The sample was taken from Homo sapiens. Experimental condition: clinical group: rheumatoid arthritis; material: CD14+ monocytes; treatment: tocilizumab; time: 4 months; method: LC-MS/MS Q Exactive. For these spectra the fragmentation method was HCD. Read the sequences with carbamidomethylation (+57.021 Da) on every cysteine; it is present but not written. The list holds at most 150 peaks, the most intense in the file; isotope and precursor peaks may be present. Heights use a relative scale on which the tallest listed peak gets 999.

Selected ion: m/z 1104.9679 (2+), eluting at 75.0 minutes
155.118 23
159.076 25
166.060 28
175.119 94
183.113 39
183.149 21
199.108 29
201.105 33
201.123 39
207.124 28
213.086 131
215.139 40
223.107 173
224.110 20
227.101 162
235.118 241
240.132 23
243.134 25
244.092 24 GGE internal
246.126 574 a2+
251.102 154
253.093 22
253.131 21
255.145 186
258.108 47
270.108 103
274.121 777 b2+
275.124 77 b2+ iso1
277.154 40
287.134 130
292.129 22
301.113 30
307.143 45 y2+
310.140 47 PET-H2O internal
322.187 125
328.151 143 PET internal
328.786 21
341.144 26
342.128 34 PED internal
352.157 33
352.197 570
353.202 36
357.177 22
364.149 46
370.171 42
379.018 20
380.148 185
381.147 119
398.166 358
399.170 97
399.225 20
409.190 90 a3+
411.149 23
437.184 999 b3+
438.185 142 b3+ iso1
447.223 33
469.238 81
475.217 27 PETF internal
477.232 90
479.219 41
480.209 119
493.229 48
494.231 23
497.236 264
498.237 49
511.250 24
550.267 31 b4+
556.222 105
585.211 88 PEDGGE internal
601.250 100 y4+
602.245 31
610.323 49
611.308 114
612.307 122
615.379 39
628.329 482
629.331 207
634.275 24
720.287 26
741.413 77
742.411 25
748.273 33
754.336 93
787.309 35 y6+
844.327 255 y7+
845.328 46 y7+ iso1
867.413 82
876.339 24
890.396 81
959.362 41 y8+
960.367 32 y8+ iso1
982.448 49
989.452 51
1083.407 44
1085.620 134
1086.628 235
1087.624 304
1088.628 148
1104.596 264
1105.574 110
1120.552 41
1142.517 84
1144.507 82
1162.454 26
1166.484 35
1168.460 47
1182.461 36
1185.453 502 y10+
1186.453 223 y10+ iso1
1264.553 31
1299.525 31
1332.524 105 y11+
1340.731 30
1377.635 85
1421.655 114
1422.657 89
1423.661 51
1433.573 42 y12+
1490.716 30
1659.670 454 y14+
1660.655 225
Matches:
1) CLYLPETFPEDGGEYMCK - firm, 99%
Calculated monoisotopic mass: 2207.9214 Da; Matched intensity: 37%; Bond coverage: 11 of 17; Taxon: Homo sapiens; Order not shown by the fragments: C1-L2, P5-E6, P9-E10, G13-E14, Y15-M16, C17-K18